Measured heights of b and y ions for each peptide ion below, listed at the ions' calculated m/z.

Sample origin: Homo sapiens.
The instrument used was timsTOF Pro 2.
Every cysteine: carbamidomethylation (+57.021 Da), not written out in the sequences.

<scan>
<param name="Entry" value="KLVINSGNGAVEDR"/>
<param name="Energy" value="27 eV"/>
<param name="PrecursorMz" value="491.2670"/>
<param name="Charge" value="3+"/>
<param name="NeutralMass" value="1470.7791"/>
<mz>290.146 419.188 518.257 646.315 817.380 883.500 1018.455</mz>
<intensity>90.3 52.7 94.6 25.8 98.9 62.4 100.0</intensity>
<assignment>"y2" "y3" "y4" "y6" "y8" "b9" "y10"</assignment>
</scan>

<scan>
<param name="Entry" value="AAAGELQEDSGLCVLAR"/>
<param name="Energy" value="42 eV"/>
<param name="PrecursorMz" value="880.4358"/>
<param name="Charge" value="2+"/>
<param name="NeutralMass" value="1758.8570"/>
<mz>359.240 400.183 513.267 618.339 641.325 731.423 770.368 788.445 875.477 885.395 990.504 1119.546 1142.532 1247.605 1360.689</mz>
<intensity>37.9 3.3 30.9 100.0 19.0 24.5 31.6 32.3 19.0 37.2 31.6 34.6 21.2 20.4 3.3</intensity>
<assignment>"y3" "b5" "b6" "y5" "b7" "y6" "b8" "y7" "y8" "b9" "y9" "y10" "b12" "y11" "y12"</assignment>
</scan>

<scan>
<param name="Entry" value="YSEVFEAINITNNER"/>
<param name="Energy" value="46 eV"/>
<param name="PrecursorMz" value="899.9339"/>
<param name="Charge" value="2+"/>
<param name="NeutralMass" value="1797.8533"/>
<mz>380.145 418.204 479.214 532.247 626.282 633.295 746.379 755.325 826.362 860.422 939.446 973.506 1044.543 1053.489 1173.586 1320.654 1381.663 1419.723 1548.765</mz>
<intensity>46.2 49.2 62.9 81.8 38.6 63.6 65.1 82.6 49.2 100.0 65.9 55.3 90.1 26.5 72.7 30.3 44.7 32.6 36.4</intensity>
<assignment>"b3" "y3" "b4" "y4" "b5" "y5" "y6" "b6" "b7" "y7" "b8" "y8" "y9" "b9" "y10" "y11" "b12" "y12" "y13"</assignment>
</scan>

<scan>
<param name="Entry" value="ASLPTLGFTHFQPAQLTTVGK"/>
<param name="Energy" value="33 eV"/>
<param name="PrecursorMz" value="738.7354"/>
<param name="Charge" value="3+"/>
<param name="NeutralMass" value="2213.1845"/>
<mz>272.160 404.250 457.769 470.261 505.298 583.345 586.809 618.382 640.366 650.838 663.862 714.386 746.441 787.920 816.431 817.478 872.973 914.531 923.497 972.023 1025.542 1028.565 1034.547 1042.589 1072.081 1189.658 1397.721</mz>
<intensity>18.4 10.4 48.6 24.1 17.4 18.6 39.9 18.1 20.1 4.5 23.1 20.8 15.4 20.6 19.1 30.5 16.4 19.1 29.0 100.0 23.1 26.0 11.7 6.7 17.6 11.7 2.2</intensity>
<assignment>"b3" "y4" "y9^2+" "b5" "y5" "b6" "b11^2+" "y6" "b7" "b12^2+" "y12^2+" "y13^2+" "y7" "y14^2+" "y15^2+" "y8" "y16^2+" "y9" "y17^2+" "y18^2+" "b10" "y19^2+" "b20^2+" "y10" "y20^2+" "y11" "b13"</assignment>
</scan>

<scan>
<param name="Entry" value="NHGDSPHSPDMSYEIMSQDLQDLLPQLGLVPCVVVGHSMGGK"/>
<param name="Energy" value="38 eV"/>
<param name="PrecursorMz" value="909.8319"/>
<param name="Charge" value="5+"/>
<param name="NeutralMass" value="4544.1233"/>
<mz>252.109 416.670 424.158 522.710 614.302 616.287 663.836 673.309 713.278 748.889 772.377 777.799 805.431 832.333 834.341 871.445 899.862 917.987 943.378 970.514 974.529 1007.407 1044.413 1064.920 1088.584 1121.462 1152.614 1185.492 1227.597 1243.005 1266.669 1299.547 1356.089</mz>
<intensity>57.0 47.3 50.0 62.9 57.5 46.8 71.5 26.9 60.7 50.0 29.6 84.4 40.3 39.3 53.8 27.4 100.0 86.6 64.0 24.7 66.1 63.4 27.4 71.5 44.6 25.8 46.2 37.1 39.3 51.6 44.1 45.7 22.6</intensity>
<assignment>"b2" "b8^2+" "b4" "b10^2+" "y12^2+" "y6" "y13^2+" "y7" "b13^2+" "y15^2+" "y8" "b14^2+" "y16^2+" "b8" "b15^2+" "y9" "b16^2+" "y18^2+" "b17^2+" "y10" "y19^2+" "b18^2+" "b10" "b19^2+" "y21^2+" "b20^2+" "y22^2+" "b21^2+" "y12" "b22^2+" "y24^2+" "b23^2+" "b24^2+"</assignment>
</scan>

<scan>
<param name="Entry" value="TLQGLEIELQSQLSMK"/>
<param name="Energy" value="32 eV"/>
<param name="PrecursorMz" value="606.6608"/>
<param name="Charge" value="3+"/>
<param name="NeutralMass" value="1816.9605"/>
<mz>365.185 478.269 693.360 821.419 934.503</mz>
<intensity>69.2 100.0 46.1 24.2 82.4</intensity>
<assignment>"y3" "y4" "y6" "y7" "y8"</assignment>
</scan>

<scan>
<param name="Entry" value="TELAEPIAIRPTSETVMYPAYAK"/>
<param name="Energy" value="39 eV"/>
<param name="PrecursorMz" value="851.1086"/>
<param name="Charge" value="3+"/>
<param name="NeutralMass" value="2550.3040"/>
<mz>231.098 344.182 381.213 415.219 452.250 471.741 544.261 549.303 641.314 690.380 712.366 729.353 754.398 754.901 805.425 807.403 825.435 843.407 854.959 863.945 899.464 920.480 938.519 942.475 956.006 1002.011 1004.532 1043.523 1069.054 1094.620 1104.572 1161.114 1172.566 1292.721 1360.645 1457.698</mz>
<intensity>13.7 19.3 11.6 8.7 6.7 10.1 41.5 19.7 8.6 13.7 8.6 12.5 7.1 13.1 5.0 8.3 5.9 4.1 11.0 10.9 9.8 2.2 10.3 7.0 9.1 8.4 100.0 4.1 23.0 5.0 22.4 19.6 4.6 4.8 2.2 4.2</intensity>
<assignment>"b2" "b3" "y3" "b4" "y4" "y8^2+" "b5" "y5" "b6" "b13^2+" "y6" "y13^2+" "b7" "b14^2+" "b15^2+" "y14^2+" "b8" "y7" "b16^2+" "y15^2+" "y16^2+" "b17^2+" "b9" "y8" "y17^2+" "b18^2+" "y18^2+" "y9" "y19^2+" "b10" "y20^2+" "y21^2+" "y10" "b12" "y12" "y13"</assignment>
</scan>

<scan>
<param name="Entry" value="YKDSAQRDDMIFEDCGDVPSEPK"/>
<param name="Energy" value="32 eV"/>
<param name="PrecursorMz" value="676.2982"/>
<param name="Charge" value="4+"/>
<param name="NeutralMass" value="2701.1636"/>
<mz>279.150 328.684 460.240 540.241 557.293 565.262 605.761 656.361 662.304 735.838 771.388 800.359 828.410 849.421 857.872 937.888 964.448 966.399 988.440 1005.433 1023.912 1079.475 1103.467 1232.510 1323.600</mz>
<intensity>47.6 52.8 51.3 30.9 100.0 39.2 44.9 21.5 39.2 20.4 29.4 28.7 24.5 30.6 50.9 44.9 13.2 28.7 29.1 17.0 32.4 24.9 18.9 12.1 7.2</intensity>
<assignment>"y5^2+" "y6^2+" "y4" "b9^2+" "y5" "b5" "b10^2+" "y6" "b11^2+" "b12^2+" "y7" "b13^2+" "y8" "b7" "b14^2+" "b15^2+" "b8" "b16^2+" "y9" "y17^2+" "b17^2+" "b9" "y10" "y11" "b11"</assignment>
</scan>

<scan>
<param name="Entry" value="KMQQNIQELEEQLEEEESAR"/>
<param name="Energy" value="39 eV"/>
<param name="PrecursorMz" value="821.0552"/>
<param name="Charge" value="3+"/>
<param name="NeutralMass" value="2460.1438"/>
<mz>260.143 315.655 333.188 372.197 388.201 436.226 462.231 481.725 500.748 516.260 545.754 557.290 591.273 610.276 621.811 630.303 686.332 720.316 731.339 743.387 750.362 806.904 849.358 859.889 871.425 871.445 935.946 962.443 1000.467 1000.488 1090.501 1108.505 1113.572 1219.544 1242.615 1348.586 1371.657 1461.670 1499.716 1590.713</mz>
<intensity>7.5 14.2 21.6 21.0 7.6 13.8 15.4 11.7 19.5 4.2 21.7 11.1 7.6 7.8 25.4 12.9 31.1 82.2 10.5 26.7 16.1 23.5 100.0 5.5 14.2 39.3 9.9 64.5 6.5 28.9 25.4 10.3 23.3 11.8 9.0 6.6 5.4 3.3 6.3 5.4</intensity>
<assignment>"b2" "b5^2+" "y3" "b6^2+" "b3" "b7^2+" "y4" "y8^2+" "b8^2+" "b4" "y9^2+" "b9^2+" "y5" "y10^2+" "b10^2+" "b5" "b11^2+" "y6" "y12^2+" "b6" "b12^2+" "b13^2+" "y7" "y14^2+" "b14^2+" "b7" "b15^2+" "y8" "b16^2+" "b8" "y9" "b18^2+" "b9" "y10" "b10" "y11" "b11" "y12" "b12" "y13"</assignment>
</scan>

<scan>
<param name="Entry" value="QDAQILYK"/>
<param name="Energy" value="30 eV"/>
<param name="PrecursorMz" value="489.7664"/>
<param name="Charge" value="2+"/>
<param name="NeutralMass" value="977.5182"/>
<mz>244.093 310.176 423.260 536.344 664.403 735.440 832.420 850.467</mz>
<intensity>97.5 100.0 65.2 72.0 51.7 86.4 50.0 92.4</intensity>
<assignment>"b2" "y2" "y3" "y4" "y5" "y6" "b7" "y7"</assignment>
</scan>